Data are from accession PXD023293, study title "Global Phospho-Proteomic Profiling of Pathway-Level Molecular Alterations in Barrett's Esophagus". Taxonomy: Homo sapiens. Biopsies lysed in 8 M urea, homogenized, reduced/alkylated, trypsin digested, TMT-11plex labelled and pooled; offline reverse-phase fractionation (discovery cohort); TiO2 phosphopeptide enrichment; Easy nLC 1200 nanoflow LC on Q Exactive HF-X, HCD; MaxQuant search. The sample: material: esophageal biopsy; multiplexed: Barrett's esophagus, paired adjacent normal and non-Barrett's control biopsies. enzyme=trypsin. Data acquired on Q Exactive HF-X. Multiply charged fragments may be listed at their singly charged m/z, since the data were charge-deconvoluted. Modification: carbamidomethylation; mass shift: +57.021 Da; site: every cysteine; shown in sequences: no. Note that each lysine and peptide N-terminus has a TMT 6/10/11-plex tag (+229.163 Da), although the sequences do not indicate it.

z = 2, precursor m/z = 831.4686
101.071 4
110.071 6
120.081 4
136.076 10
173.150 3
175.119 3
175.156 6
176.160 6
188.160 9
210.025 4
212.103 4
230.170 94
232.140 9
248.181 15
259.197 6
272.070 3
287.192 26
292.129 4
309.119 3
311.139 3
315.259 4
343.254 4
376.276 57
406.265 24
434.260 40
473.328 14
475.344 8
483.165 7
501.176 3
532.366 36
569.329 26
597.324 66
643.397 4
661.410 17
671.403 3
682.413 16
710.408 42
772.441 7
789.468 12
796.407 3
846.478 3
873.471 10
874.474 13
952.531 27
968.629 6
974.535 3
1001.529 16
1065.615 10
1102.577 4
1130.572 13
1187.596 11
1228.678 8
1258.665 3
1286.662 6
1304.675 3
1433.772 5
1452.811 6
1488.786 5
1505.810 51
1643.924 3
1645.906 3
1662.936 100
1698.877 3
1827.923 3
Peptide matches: {"GFYIYQEGVK": 0.99}
PTMs: only the fixed ones
Formula: C74[13C]8H122N14[15N]2O20
Calculated mass: 1660.9230 Da
Error: -0.2 ppm
Protein's organism: Homo sapiens
Observed mass: 1660.923 Da
Stretches of unproven order: none
Peak labels:
376.28,y1 +K
475.34,y2 +V
532.37,y3 +G
661.41,y4 +E
789.47,y5 +Q
952.53,y6 +Y
1065.62,y7 +I
1228.68,y8 +Y
287.19,b1 +G
434.26,b2 +F
597.32,b3 +Y
710.41,b4 +I
873.47,b5 +Y
1001.53,b6 +Q
1130.57,b7 +E
1187.60,b8 +G
1286.66,b9 +V
643.40,y4-H2O
772.44,y5-NH3
259.20,a1
406.27,a2
569.33,a3
682.41,a4
1102.58,a7
1258.67,a9
292.13,internal YQ
311.14,internal FY
101.07,immonium Q
120.08,immonium F
136.08,immonium Y
230.17,tag ion